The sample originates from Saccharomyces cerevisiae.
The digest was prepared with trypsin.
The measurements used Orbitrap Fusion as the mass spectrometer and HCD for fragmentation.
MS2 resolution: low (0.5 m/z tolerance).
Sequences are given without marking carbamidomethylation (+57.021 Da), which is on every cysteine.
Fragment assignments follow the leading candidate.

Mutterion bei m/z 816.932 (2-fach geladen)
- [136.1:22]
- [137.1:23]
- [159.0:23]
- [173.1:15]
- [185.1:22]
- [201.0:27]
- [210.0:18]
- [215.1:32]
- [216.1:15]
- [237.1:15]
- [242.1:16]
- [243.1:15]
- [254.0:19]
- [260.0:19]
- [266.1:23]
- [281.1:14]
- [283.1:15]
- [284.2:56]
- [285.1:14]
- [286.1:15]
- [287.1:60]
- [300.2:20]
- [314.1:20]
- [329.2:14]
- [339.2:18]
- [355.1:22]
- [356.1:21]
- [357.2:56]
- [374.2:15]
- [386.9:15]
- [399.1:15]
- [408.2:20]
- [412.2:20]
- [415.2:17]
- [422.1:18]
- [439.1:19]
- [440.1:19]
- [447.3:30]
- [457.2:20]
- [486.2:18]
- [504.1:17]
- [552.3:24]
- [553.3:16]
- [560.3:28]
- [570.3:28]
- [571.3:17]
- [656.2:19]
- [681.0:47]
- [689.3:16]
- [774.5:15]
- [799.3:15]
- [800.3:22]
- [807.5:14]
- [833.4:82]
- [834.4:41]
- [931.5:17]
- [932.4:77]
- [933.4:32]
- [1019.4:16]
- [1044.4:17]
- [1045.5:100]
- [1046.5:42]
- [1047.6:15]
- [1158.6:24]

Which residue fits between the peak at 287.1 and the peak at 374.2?
For a gap of 87.1, the match is serine (S), with residue mass 87.0.

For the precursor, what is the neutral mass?
By the relation M = (m/z − 1.00728) × 2, M is 1631.849 Da.

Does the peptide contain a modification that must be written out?
Yes. What should be reported: a heavy SILAC label on K15.

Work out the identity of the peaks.
136.1: Y immonium
137.1: y1-18
159.0: b2
266.1: y2-18
284.2: y2
287.1: b3
357.2: b4-17
374.2: b4
447.3: y3
457.2: b5-18
560.3: y4
570.3: b6-18
689.3: y5
800.3: b8
833.4: y7
834.4: y7 13C
932.4: y8
933.4: y8 13C
1045.5: y9
1046.5: y9 13C
1158.6: y10

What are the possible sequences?
TGQSTILVGSEIYEK(+8)
Certainty: 0.99

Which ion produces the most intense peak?
m/z 1045.5 is assigned as y9, that is, the last 9 residues (LVGSEIYEK), charge 1+.

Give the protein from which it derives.
Cell division control protein 53 (CDC53, Q12018), residues 75 to 89.

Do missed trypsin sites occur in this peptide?
It has none.